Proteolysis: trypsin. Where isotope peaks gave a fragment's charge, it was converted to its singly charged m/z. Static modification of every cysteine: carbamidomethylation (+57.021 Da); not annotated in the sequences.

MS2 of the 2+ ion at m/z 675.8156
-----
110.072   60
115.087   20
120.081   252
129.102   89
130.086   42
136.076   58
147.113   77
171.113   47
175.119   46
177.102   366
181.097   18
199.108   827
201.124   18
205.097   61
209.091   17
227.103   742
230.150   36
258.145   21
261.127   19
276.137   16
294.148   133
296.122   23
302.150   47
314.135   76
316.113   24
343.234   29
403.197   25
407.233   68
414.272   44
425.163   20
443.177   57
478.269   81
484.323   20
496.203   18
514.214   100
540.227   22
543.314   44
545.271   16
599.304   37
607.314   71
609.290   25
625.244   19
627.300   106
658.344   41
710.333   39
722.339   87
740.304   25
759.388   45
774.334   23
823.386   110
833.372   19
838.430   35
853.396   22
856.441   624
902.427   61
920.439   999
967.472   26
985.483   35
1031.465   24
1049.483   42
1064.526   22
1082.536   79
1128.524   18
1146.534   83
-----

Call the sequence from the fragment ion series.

Given a precursor m/z of 675.8156 and a charge of 2+, the neutral mass equals 1349.617 Da.

Stepping through the y ions from the C-terminus, beginning from water plus a proton (19.018):
y1 147.113: +128.095 = K
y2 294.148: +147.035 = M(+15.99)
y3 407.233: +113.085 = L/I
y4 478.269: +71.036 = A
y5 607.314: +129.045 = E
y6 722.339: +115.025 = D
y7 823.386: +101.047 = T
y8 920.439: +97.053 = P
y9 1049.483: +129.044 = E
y10 1146.534: +97.051 = P
From the end of the y ladder to the whole peptide (MH+): 204.09 = a gap that may be F + G (this step gives no order)

b ladder (N-terminus first), start = proton (1.007):
b2 205.097: +204.090 = a gap that may be F + G (this step gives no order)
b3 302.150: +97.053 = P

From these steps alone: {204.090}PEPTDEALM(+15.99)K. Mass does not tell L from I, so L stands for either.

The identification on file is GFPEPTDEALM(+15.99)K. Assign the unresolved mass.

The gap of 204.090 is GF, calculated 204.090.
The whole peptide comes to 1349.617 Da, against 1349.617 measured.

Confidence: 99%
Identified fragments:
- 920.439: y8
- 199.108: int. PT
- 227.103: int. PE
- 856.441: y8-CH4SO
- 177.102: a2
- 120.081: immonium F
- 294.148: y2
- 823.386: y7
- 627.300: int. PTDEAL
- 514.214: int. PTDEA
- 129.102: y1-H2O
- 722.339: y6
- 1146.534: y10
- 478.269: y4
- 1082.536: y10-CH4SO
- 147.113: y1
- 314.135: int. PTD
- 607.314: y5
- 407.233: y3
- 902.427: y8-H2O
- 205.097: b2
- 443.177: int. EPTD
- 302.150: b3
- 171.113: int. PT-CO
- 759.388: y7-CH4SO
- 543.314: y5-CH4SO
- 414.272: y4-CH4SO
- 130.086: y1-NH3
- 1049.483: y9
- 658.344: y6-CH4SO
- 230.150: y2-CH4SO
- 985.483: y9-CH4SO
- 343.234: y3-CH4SO
- 1031.465: y9-H2O
- 316.113: int. DEA
- 296.122: int. PTD-H2O
- 540.227: int. PEPTD
- 261.127: int. LM(+15.99)
- 181.097: int. PT-H2O
- 1128.524: y10-H2O
- 209.091: int. PE-H2O
- 276.137: y2-H2O